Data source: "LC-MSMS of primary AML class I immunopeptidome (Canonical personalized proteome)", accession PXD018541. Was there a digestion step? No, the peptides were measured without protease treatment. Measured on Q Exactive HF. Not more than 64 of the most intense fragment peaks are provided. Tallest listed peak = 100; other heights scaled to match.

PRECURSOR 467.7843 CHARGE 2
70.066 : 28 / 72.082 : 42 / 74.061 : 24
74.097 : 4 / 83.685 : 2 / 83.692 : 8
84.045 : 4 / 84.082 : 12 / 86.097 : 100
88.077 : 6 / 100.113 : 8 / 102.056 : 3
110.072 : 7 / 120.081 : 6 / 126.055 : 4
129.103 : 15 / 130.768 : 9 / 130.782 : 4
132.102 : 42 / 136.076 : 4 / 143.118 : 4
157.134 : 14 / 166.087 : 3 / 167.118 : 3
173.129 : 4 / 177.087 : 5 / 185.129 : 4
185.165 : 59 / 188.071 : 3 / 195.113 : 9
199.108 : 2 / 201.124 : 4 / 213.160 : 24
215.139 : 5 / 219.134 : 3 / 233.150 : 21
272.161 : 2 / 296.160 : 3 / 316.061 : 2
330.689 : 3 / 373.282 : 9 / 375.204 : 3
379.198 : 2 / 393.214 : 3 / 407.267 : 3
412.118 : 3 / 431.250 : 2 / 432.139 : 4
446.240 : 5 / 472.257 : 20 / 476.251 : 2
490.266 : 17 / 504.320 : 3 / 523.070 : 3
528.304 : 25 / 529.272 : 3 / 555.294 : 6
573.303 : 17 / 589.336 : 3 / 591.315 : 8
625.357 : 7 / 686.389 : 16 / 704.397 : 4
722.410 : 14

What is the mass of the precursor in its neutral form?
By the relation M = (m/z − 1.00728) × 2, M is 933.554 Da.

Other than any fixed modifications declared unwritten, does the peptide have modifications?
No, none.

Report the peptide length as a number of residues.
Residues: 9.

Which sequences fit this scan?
{"VLPPPPTTL": "99%"}

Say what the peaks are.
y1 = 132.10, y2 = 233.15, y4 = 431.25, y5 = 528.30, y6 = 625.36, y7 = 722.41, b2 = 213.16, b4 = 407.27, b5 = 504.32, y2-H2O = 215.14, y7-H2O = 704.40, a2 = 185.17, int(PP-CO) = 167.12, int(PP) = 195.11, int(PT) = 199.11, int(PPT) = 296.16, int(PPPT) = 393.21, int(PPPPT) = 490.27, int(PPPPTT) = 591.32, Imm-P = 70.07, Imm-V = 72.08, Imm-T = 74.06, Imm-L/I = 86.10

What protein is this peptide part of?
Protein transport protein Sec24D (SEC24D, O94855), residues 170 to 178.

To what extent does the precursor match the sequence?
The calculated m/z comes out at 467.7840, for an error of +0.6 ppm.

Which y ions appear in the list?
y1, y2, y4, y5, y6 and y7.